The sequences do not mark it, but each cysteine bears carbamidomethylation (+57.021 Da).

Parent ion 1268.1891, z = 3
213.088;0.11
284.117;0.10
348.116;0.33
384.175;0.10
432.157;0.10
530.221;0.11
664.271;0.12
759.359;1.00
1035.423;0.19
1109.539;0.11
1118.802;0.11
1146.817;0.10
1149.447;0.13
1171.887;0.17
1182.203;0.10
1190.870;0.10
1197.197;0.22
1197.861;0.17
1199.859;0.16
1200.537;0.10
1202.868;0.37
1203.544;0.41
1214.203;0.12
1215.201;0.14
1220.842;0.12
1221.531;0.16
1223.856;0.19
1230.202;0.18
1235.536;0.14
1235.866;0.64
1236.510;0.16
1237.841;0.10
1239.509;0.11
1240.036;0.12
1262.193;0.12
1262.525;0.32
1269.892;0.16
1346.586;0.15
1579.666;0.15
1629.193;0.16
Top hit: no confident match
Measured neutral mass: 3801.545 Da

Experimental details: The sample analysed here came from Homo sapiens. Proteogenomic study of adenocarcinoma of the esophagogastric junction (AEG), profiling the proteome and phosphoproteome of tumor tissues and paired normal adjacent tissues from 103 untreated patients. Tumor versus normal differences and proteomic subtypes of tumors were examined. Proteins were subjected to digestion with trypsin. Analysis was carried out on autoflex.